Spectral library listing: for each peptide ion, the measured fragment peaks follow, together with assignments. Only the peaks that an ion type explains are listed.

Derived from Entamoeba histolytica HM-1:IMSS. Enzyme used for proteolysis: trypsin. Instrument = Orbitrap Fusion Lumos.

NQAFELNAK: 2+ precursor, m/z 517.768
1) 792.4240[999] <y7>
2) 721.3871[913] <y6>
3) 120.0807[830] <Imm-F>
4) 129.1022[789] <y1-H2O>
5) 243.1089[758] <b2>
6) 226.0824[724] <b2-NH3>
7) 147.1128[662] <y1>
8) 445.2773[519] <y4>
9) 574.3198[481] <y5>
10) 332.1929[384] <y3>
11) 130.0862[303] <y1-NH3>
12) 314.1457[261] <b3>
13) 461.2385[239] <internal AFEL>
14) 218.1499[217] <y2>
15) 452.2341[215] <y8-NH3++>
16) 348.1548[215] <internal AFE>
17) 315.1664[162] <y3-NH3>
18) 451.7399[150] <y8-H2O++>
19) 903.4562[142] <y8-NH3>
20) 556.3092[136] <y5-H2O>
21) 297.1197[132] <b3-NH3>
Probability correct: 0.99

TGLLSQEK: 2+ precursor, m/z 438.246
1) 604.3294[999] <y5>
2) 491.2463[870] <y4>
3) 102.0548[831] <Imm-E>
4) 129.1022[790] <y1-H2O>
5) 159.0765[682] <b2>
6) 147.1128[561] <y1>
7) 131.0814[523] <a2>
8) 774.4341[492] <y7>
9) 717.4130[357] <y6>
10) 130.0862[347] <y1-NH3>
11) 272.1606[317] <b3>
12) 101.0708[254] <Imm-Q>
13) 276.1554[217] <y2>
14) 387.1868[141] <y3-NH3>
15) 258.1441[126] <y2-H2O>
Probability correct: 0.99

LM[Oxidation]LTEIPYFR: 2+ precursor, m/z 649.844
1) 586.2939[999] <b5-H2O>
2) 1038.5609[838] <y8>
3) 261.1266[561] <b2>
4) 582.3030[525] <y4>
5) 925.4764[498] <y7>
6) 695.3868[289] <y5>
7) 824.4283[245] <y6>
8) 175.1189[223] <y1>
9) 197.1286[189] <b2-CH4SO>
10) 136.0757[144] <Imm-Y>
11) 565.2775[134] <y4-NH3>
12) 233.1317[113] <a2>
13) 215.1391[84] <internal LT>
14) 374.2097[73] <b3>
15) 618.3452[67] <parent-CH4SO++ 13C>
16) 617.8467[62] <parent-CH4SO++>
17) 1020.5466[53] <y8-H2O>
18) 183.1492[45] <internal IP-CO>
19) 243.1344[44] <internal EI>
20) 310.2123[41] <b3-CH4SO>
21) 305.1614[40] <y2-NH3>
22) 1121.5991[40] <y9-CH4SO>
23) 491.2185[38] <internal M[Oxidation]LTE>
24) 211.1448[33] <internal IP>
25) 907.4644[29] <y7-H2O>
26) 604.2999[29] <b5>
Probability correct: 0.99

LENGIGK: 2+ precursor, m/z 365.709
1) 86.0963[999] <Imm-L/I>
2) 488.2823[314] <y5>
3) 215.1389[238] <a2>
4) 617.3244[199] <y6>
5) 84.0807[151] <Imm-K-NH3>
6) 129.1021[107] <y1-H2O>
7) 204.1342[102] <y2>
8) 243.1336[85] <b2>
9) 147.1127[77] <y1>
10) 130.0861[51] <y1-NH3>
11) 102.0548[45] <Imm-E>
12) 599.3152[33] <y6-H2O>
13) 84.0443[18] <Imm-E-H2O>
14) 186.1236[13] <y2-H2O>
Probability correct: 0.90

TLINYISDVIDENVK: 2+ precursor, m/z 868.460
1) 215.1390[999] <b2>
2) 187.1440[979] <a2>
3) 1018.5035[953] <y9>
4) 1131.5881[573] <y10>
5) 1408.6942[386] <y12>
6) 228.1343[320] <internal IN>
7) 604.2933[278] <y5>
8) 1294.6519[277] <y11>
9) 391.1978[267] <internal INY>
10) 717.3770[215] <y6>
11) 489.2668[198] <y4>
12) 931.4720[173] <y8>
13) 816.4464[159] <y7>
14) 278.1134[158] <internal NY>
15) 250.1187[158] <internal NY-CO>
16) 360.2239[147] <y3>
17) 328.2229[135] <b3>
18) 442.2661[124] <b4>
19) 1521.7775[96] <y13>
20) 587.3187[83] <b5-H2O>
21) 415.2187[58] <internal ISDV>
22) 1391.6749[58] <y12-NH3>
23) 302.1349[56] <internal SDV>
24) 200.1393[53] <internal IN-CO>
25) 341.2181[48] <internal LIN>
26) 471.2563[46] <y4-H2O>
27) 246.1809[44] <y2>
28) 359.1192[44] <internal DEN>
29) 425.2382[43] <b4-NH3>
30) 310.2117[40] <b3-H2O>
31) 458.1856[39] <internal DENV>
32) 1114.5709[35] <y10-NH3>
Probability correct: 0.99

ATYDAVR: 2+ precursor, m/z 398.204
1) 136.0756[999] <Imm-Y>
2) 145.0970[973] <a2>
3) 460.2513[740] <y4>
4) 345.2244[685] <y3>
5) 175.1189[515] <y1>
6) 623.3136[505] <y5>
7) 173.0920[414] <b2>
8) 350.1350[80] <internal YDA>
9) 274.1874[71] <y2>
10) 155.0817[60] <b2-H2O>
11) 257.1615[60] <y2-NH3>
12) 158.0926[60] <y1-NH3>
13) 88.0393[57] <Imm-D>
14) 328.1978[48] <y3-NH3>
15) 724.3597[42] <y6>
Probability correct: 0.99